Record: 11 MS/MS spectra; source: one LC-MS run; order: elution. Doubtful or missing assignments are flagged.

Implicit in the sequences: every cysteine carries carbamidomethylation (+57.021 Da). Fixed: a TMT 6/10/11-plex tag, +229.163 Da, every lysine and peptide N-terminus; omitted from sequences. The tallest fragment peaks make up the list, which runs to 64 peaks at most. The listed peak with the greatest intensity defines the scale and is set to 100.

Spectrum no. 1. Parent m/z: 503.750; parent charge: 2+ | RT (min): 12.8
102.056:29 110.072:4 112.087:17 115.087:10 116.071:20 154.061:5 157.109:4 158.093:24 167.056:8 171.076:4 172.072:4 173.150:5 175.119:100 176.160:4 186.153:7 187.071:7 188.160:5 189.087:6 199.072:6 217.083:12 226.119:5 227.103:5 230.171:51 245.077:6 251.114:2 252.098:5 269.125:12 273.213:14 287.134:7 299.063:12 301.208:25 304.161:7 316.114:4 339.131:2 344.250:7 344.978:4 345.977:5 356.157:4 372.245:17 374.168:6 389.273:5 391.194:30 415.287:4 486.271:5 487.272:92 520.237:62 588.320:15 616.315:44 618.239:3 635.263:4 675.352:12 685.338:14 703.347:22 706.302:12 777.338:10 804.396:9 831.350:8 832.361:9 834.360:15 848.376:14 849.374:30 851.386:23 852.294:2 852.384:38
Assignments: none
Potential peptides: no reliable match
Precursor neutral mass: 1005.485 Da
A peptide near this m/z would explain some peaks: AADESER [z=2] - y1 175.119, y2 304.161, b2 372.245, y3 391.194, b3 487.272, y4 520.237, b4 616.315, y5 635.263, b5 703.347, y6 706.302

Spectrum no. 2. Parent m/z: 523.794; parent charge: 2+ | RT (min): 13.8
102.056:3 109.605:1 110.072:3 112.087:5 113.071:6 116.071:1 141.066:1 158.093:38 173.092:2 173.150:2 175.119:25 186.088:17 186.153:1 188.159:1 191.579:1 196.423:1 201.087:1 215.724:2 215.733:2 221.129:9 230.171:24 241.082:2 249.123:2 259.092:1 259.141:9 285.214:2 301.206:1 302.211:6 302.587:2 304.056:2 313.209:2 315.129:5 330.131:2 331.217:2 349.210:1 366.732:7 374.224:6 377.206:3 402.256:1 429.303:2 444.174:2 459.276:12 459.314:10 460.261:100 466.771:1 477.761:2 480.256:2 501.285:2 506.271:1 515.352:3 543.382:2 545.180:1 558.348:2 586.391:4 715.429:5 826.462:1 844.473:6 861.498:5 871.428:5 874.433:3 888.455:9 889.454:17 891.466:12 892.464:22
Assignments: none
Potential peptides: none found
Precursor neutral mass: 1045.573 Da

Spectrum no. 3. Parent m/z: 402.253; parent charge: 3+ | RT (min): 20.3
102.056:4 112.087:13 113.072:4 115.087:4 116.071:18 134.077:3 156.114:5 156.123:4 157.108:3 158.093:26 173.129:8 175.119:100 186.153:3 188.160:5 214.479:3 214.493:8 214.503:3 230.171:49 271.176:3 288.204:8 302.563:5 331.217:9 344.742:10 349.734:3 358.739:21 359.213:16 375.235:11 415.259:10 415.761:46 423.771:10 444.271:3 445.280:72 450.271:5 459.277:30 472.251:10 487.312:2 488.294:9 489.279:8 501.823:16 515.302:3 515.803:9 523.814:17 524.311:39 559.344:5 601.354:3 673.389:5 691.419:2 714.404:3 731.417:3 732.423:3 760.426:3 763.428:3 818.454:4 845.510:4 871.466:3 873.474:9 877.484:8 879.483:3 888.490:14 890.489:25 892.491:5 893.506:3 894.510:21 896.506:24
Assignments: none
Potential peptides: unidentified
Precursor neutral mass: 1203.737 Da

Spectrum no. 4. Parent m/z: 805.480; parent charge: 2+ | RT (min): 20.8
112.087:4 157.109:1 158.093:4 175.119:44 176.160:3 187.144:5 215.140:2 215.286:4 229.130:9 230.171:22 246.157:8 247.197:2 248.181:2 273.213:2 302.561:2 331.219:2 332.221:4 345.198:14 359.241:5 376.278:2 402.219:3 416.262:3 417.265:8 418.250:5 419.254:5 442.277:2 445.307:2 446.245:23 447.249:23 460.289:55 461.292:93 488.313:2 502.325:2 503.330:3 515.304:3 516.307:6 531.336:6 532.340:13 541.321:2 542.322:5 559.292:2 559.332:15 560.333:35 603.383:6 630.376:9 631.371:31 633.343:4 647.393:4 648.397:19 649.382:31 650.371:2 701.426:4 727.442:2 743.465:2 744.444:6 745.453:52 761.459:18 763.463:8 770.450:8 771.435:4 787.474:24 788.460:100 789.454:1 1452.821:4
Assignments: none
Potential peptides: unassigned
Precursor neutral mass: 1608.945 Da

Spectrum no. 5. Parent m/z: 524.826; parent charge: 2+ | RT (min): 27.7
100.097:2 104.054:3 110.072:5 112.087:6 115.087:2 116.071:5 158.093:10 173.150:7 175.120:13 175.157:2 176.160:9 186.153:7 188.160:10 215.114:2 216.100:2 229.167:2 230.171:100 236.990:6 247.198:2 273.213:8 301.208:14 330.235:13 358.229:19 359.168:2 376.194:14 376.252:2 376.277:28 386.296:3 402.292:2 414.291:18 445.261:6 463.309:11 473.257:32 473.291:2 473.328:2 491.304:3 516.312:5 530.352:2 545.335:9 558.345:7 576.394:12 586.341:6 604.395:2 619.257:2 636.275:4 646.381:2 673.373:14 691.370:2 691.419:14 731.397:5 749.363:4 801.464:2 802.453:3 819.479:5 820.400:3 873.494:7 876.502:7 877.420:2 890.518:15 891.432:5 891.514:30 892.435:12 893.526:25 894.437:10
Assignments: none
Potential peptides: unassigned
Precursor neutral mass: 1047.637 Da
A peptide near this m/z would explain some peaks: AIMEGSGR [z=2] - y1 175.120, y4 376.194, b2 414.291, b3 545.335, y6 636.275, b5 731.397, y7 749.363

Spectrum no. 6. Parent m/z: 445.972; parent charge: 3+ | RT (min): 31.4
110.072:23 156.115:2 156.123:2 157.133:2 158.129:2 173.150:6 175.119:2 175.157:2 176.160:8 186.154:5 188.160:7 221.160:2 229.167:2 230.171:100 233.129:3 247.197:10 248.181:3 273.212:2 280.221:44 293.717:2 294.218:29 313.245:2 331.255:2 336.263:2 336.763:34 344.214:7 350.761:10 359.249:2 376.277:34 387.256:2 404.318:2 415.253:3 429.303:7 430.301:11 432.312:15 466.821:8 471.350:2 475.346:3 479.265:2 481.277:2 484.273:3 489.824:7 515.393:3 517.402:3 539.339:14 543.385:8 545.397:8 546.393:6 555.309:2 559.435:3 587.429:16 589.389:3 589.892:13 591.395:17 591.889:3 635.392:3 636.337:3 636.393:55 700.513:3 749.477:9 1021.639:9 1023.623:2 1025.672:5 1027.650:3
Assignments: none
Potential peptides: unknown
Precursor neutral mass: 1334.894 Da

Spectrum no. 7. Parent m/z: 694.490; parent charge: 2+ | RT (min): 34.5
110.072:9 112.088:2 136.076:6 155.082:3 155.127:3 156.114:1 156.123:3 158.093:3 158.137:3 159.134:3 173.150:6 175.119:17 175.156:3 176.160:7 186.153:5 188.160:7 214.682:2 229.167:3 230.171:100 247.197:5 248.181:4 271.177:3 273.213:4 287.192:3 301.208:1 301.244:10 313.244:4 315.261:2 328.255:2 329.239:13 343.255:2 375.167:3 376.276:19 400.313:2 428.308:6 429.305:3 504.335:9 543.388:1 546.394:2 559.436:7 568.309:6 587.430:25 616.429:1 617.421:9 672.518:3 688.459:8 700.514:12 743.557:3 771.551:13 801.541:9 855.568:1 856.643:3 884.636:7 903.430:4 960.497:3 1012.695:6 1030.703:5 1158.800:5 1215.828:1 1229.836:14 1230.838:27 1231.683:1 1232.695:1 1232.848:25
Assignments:
m/z 230.171: intact tag
m/z 273.213: a1
m/z 301.208: b1
m/z 376.276: y1
m/z 429.305: y2-H2O
m/z 504.335: y3
m/z 617.421: y4
m/z 743.557: a3
m/z 771.551: b3
m/z 856.643: a4
m/z 884.636: b4
m/z 1012.695: b6
Potential peptides:
- ALKLGAK - uncertain, 45%
Precursor neutral mass: 1386.965 Da

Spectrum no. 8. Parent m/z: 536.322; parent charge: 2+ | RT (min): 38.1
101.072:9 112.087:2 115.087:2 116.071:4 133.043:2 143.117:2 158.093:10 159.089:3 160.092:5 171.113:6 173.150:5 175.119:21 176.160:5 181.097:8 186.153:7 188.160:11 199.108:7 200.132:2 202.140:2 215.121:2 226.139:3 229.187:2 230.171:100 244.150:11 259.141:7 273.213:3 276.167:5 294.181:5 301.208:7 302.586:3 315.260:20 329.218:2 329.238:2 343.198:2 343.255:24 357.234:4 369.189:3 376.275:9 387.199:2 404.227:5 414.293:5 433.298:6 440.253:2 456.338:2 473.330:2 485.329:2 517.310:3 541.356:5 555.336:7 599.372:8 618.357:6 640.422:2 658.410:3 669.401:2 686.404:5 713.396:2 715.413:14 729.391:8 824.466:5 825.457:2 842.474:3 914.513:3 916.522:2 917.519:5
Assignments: none
Potential peptides: no peptide assigned
Precursor neutral mass: 1070.629 Da

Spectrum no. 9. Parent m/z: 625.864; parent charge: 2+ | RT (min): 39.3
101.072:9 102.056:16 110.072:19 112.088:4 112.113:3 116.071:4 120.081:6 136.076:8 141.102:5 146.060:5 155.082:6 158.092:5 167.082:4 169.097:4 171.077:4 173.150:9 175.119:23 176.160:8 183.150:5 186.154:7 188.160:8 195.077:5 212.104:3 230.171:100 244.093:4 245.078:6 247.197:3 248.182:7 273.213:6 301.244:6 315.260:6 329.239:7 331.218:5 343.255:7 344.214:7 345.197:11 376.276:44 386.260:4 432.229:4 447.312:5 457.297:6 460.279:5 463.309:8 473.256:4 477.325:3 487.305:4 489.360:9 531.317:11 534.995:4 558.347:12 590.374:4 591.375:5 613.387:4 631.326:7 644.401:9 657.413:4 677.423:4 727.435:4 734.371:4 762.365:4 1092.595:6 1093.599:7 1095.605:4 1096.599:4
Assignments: none
Potential peptides: unknown
Precursor neutral mass: 1249.713 Da

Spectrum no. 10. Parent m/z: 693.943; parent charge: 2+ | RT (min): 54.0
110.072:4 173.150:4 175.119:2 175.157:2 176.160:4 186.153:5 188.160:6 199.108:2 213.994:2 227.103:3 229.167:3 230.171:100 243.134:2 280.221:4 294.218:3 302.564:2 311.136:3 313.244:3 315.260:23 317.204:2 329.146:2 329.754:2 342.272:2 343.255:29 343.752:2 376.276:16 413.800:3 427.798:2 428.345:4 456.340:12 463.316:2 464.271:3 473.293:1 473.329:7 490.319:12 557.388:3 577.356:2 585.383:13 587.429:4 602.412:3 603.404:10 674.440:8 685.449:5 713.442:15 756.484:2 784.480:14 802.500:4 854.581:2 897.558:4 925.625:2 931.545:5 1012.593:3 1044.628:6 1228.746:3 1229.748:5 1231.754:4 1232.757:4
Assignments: none
Potential peptides: none found
Precursor neutral mass: 1385.871 Da

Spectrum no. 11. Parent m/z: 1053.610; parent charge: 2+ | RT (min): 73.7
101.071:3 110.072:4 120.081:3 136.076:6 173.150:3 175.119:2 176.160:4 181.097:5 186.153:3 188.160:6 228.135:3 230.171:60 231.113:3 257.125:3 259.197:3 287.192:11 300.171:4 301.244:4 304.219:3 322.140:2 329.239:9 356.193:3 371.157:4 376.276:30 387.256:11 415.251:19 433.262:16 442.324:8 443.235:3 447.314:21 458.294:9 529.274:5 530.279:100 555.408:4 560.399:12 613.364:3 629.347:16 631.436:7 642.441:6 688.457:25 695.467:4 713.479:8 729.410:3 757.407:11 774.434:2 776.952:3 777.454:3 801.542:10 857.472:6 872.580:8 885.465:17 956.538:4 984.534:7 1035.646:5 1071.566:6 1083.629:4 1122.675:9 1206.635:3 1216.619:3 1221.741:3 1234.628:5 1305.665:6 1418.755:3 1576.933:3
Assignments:
m/z 101.071: imm. Q
m/z 136.076: imm. Y
m/z 230.171: intact tag
m/z 259.197: a1
m/z 287.192: b1
m/z 322.140: int(SYA)
m/z 356.193: int(VQQ)
m/z 376.276: y1
m/z 387.256: a2
m/z 415.251: b2
m/z 447.314: y2
m/z 560.399: y3
m/z 631.436: y4
m/z 688.457: y5
m/z 801.542: y6
m/z 872.580: y7
m/z 1035.646: y8
m/z 1122.675: y9
m/z 1216.619: b9-NH3
m/z 1221.741: y10
m/z 1576.933: y13
Potential peptides:
- GQNVQQVSYAIGALAK with an M+1 precursor - probable, 90%
Precursor neutral mass: 2105.205 Da (M+1 peak)

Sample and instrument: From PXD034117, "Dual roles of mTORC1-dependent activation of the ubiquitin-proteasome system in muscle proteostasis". Biological source: Mus musculus. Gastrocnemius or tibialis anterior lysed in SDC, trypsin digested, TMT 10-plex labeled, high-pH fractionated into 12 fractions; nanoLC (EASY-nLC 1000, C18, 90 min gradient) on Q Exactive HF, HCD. Sample conditions: material: skeletal muscle. Cleavage enzyme: trypsin. Source instrument: Q Exactive HF.